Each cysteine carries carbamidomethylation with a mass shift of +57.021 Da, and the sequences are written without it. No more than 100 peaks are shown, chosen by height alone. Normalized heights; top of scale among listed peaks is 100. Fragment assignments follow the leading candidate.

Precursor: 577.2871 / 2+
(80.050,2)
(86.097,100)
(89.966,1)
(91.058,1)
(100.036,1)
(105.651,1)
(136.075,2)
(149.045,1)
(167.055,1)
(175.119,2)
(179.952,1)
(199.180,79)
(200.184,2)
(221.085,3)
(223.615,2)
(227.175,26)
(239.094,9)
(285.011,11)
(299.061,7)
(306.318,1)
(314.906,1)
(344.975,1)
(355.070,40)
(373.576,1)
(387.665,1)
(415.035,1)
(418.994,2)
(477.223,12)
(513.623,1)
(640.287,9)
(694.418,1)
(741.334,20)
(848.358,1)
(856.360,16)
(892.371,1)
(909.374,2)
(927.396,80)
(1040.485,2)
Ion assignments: 175.119 -> y1 | 477.223 -> y5 | 640.287 -> y6 | 741.334 -> y7 | 856.360 -> y8 | 927.396 -> y9 | 1040.485 -> y10 | 227.175 -> b2 | 199.180 -> a2 | 86.097 -> Imm-L/I | 136.075 -> Imm-Y | 200.184 -> a2 isotope
First choice: IIADTYGGMGR (0.99)
Mods: none | Formula: C49H80N14O16S | Theoretical neutral mass: 1152.5597 Da | Intensity explained: 78% | Bonds covered: 7 of 10

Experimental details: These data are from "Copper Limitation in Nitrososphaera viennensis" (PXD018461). Taxon: Nitrososphaera viennensis EN76. The sample: strain: EN76; material: cells; treatment: copper limitation (TETA chelator); time: 13 days; extract: TRIzol protein extract. The peptides come from proteins digested with trypsin. Recorded on Q Exactive Plus. Fragment m/z values are singly charged equivalents where a charge could be assigned, and as recorded otherwise.